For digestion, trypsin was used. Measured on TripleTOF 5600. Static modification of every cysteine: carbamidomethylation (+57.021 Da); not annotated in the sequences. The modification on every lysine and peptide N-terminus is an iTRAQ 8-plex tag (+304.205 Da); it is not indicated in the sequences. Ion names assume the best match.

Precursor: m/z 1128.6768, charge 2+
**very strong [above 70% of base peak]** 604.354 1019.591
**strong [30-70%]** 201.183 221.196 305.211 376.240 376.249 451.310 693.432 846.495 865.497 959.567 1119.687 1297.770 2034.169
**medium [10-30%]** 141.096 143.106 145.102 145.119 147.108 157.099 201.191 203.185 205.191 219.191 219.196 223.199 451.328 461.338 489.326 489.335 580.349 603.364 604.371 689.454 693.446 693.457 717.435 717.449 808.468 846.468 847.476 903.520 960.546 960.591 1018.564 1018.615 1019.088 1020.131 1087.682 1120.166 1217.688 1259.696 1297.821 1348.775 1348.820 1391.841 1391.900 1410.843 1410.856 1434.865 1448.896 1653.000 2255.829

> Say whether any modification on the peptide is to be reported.
Negative.

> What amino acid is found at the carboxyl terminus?
Lysine (K).

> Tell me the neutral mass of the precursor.
2255.339 Da, obtained as 2 × (m/z − 1.00728).

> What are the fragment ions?
451.310 y1+ +K; 693.446 y3+ +IE; 808.468 y4+ +D; 865.497 y5+ +G; 1297.770 y6+ +K; 1410.856 y7+ +L; 1653.000 y9+ +LE; 376.249 b1+ +A; 489.335 b2+ +L; 604.354 b3+ +D; 717.449 b4+ +L; 846.495 b5+ +E; 959.567 b6+ +L; 1448.896 b8+ +KG; 903.520 b11++ +DIE; 847.476 y5-H2O+; 461.338 a2+; 1119.687 prec-H2O++; 1120.166 prec-NH3++; 305.211 cleaved tag

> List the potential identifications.
* ALDLELKGDIEK [99%]

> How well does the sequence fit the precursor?
With a calculated m/z of 1128.6825, the error comes to -5.1 ppm.

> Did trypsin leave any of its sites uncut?
Yes: after K7 (1 in all).

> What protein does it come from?
Annexin A1 (Anxa1, P10107), residues 251 to 262.

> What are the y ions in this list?
y1, y3, y4, y5, y6, y7 and y9.